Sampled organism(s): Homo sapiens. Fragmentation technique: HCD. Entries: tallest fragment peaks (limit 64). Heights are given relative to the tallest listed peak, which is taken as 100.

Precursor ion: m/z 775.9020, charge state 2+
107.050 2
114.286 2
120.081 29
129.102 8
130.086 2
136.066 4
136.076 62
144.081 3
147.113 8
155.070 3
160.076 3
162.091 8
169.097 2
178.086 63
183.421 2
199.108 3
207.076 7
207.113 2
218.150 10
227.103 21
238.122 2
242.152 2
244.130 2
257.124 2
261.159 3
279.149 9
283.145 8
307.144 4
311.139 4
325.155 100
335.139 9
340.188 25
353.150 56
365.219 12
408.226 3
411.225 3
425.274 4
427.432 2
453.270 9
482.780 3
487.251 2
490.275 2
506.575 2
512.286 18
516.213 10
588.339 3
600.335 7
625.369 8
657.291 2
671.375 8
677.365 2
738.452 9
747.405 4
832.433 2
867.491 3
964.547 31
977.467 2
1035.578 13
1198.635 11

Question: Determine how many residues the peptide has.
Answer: The peptide has 12 residues.

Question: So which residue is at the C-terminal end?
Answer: K, that is, lysine.

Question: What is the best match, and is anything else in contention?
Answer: [Acetyl]-YFYAPELLFFAK 99%

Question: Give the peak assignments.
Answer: 325.16: a2, 178.09: a1, 136.08: immonium Y, 353.15: b2, 964.55: y8, 120.08: immonium F, 340.19: internal PEL, 227.10: internal PE, 512.29: y4, 1035.58: y9, 365.22: y3, 1198.64: y10, 516.21: b3, 218.15: y2, 738.45: y6, 453.27: internal PELL, 335.14: b2-H2O, 625.37: y5, 283.15: internal FY-CO, 129.10: y1-H2O, 147.11: y1, 600.34: internal PELLF, 747.41: internal PELLFF, 311.14: internal FY, 482.78: y8(2+), 408.23: internal LFF, 199.11: internal PE-CO, 411.23: internal APEL, 261.16: internal LF, 867.49: y7, 130.09: y1-NH3, 169.10: internal AP

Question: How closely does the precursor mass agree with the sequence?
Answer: The error is +2.4 ppm relative to the theoretical m/z of 775.9001.

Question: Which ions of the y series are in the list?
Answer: y1, y2, y3, y4, y5, y6, y7, y8, y9 and y10.

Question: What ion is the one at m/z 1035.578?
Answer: m/z 1035.578 is identified as y9, representing the last 9 residues (APELLFFAK), charge 1+.

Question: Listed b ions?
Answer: b2 and b3.